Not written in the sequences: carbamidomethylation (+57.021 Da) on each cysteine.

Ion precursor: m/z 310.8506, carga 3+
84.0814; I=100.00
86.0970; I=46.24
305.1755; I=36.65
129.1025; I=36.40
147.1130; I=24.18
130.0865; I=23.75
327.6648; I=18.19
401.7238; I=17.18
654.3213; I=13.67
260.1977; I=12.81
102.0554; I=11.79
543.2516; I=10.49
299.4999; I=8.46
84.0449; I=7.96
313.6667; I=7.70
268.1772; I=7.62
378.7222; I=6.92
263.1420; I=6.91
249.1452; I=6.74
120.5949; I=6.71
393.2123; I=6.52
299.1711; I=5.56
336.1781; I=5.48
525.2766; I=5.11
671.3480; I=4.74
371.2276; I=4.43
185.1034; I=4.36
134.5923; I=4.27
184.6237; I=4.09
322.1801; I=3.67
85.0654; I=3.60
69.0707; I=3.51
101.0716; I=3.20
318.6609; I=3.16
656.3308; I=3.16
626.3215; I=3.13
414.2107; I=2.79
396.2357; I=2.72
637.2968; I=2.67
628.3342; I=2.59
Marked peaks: immonium E-H2O 84.0449 | immonium K-NH3 84.0814 | immonium L/I 86.0970 | immonium Q 101.0716 | immonium E 102.0554 | y1-H2O 129.1025 | y1-NH3 130.0865 | b2-NH3(2+) 134.5923 | y1 147.1130 | y2 260.1977 | b4-NH3(2+) 263.1420 | b2-NH3 268.1772 | precursor-NH3(3+) 305.1755 | b5-NH3(2+) 327.6648 | b5(2+) 336.1781 | y3-H2O 371.2276 | y6-NH3(2+) 393.2123 | b3-NH3 396.2357 | y6(2+) 401.7238 | int(RQE) 414.2107 | b4-NH3 525.2766 | int(RQEE) 543.2516 | y5-H2O 628.3342 | b5-NH3 654.3213 | b5 671.3480
Peptide candidates:
#1 KRQEEIK | moderate, 70%
Observed mass: 929.530 Da

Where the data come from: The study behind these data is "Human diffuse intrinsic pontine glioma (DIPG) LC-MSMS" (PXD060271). Sample species: Homo sapiens. Sample conditions: material: cells; extract: anti-Flag immunoprecipitation. The proteins had been digested by trypsin. Measured on Q Exactive HF (HCD).